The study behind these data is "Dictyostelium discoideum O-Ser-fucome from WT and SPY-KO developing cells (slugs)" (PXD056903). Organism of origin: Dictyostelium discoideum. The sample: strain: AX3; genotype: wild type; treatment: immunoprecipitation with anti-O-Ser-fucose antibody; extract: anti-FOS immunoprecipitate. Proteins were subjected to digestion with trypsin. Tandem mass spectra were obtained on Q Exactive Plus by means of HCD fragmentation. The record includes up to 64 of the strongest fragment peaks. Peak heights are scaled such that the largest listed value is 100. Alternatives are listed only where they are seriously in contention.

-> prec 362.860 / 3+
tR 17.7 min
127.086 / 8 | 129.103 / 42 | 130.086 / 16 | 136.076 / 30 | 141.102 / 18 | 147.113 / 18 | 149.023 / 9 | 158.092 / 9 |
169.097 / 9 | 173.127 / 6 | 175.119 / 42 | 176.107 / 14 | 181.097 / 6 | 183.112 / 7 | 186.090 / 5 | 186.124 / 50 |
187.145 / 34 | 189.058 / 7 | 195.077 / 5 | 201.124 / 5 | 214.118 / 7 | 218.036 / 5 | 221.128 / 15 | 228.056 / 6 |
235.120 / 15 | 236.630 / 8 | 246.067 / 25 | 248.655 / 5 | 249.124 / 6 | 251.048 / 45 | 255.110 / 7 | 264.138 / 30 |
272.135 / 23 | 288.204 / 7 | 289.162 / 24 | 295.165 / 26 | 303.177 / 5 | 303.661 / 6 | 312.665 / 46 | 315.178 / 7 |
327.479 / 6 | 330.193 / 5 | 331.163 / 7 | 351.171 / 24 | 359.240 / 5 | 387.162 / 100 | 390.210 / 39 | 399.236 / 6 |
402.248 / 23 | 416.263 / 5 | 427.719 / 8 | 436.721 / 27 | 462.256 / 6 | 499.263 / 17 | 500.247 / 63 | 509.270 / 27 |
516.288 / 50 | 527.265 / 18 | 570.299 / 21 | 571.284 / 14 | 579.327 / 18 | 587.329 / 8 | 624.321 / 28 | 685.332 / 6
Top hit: RDDIANINR (prob. 99%)
Formula: C43H75N17O16
Calculated mass: 1085.5578 Da
Matched intensity: 34%
Order taken from the database: R1-D2
Matched peaks: y1 +R = 175.119 | y2 +N = 289.162 | y3 +I = 402.248 | y4 +N = 516.288 | y5 +A = 587.329 | b2 +RD = 272.135 | b3 +D = 387.162 | b4 +I = 500.247 | b5 +A = 571.284 | b6 +N = 685.332 | y1-NH3 = 158.092 | y4-NH3 = 499.263 | y5-NH3 = 570.299 | b2-NH3 = 255.110